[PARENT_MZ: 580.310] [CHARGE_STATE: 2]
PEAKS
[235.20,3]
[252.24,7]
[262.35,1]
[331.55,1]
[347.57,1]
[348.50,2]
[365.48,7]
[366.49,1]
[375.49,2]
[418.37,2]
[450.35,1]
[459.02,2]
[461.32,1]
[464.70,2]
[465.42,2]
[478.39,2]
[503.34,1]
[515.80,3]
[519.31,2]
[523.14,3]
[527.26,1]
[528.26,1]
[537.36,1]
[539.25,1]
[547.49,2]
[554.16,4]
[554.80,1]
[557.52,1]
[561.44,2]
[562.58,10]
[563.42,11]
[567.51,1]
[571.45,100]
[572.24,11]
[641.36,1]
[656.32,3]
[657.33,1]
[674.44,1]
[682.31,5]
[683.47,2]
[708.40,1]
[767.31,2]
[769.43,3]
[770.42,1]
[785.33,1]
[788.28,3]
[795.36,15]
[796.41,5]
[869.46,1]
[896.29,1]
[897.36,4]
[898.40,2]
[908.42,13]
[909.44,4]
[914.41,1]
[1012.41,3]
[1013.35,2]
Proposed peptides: {"NHIIYTSPSK": 0.99}
Chemical formula: C52H82N14O16
Bond coverage: 4 of 9
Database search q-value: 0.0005
Protein's organism: Bemisia tabaci
Measured neutral mass: 1158.605 Da
Order taken from the database: N1-H2, T6-K10
Labelled peaks:
519.31 y5
682.31 y6 +Y
795.36 y7 +I
252.24 b2 +NH
478.39 b4 +II
235.20 b2-NH3
908.42 y8 or b8-H2O
571.45 prec-H2O 2+
683.47 y6 isotope
796.41 y7 isotope

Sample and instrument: Sample species: Bemisia tabaci. Sample details: material: whole adult insects; medium: cotton seedlings. Proteolysis was carried out with trypsin. The peptides were measured on LTQ Orbitrap Velos. Fragment tolerance: 0.5 m/z.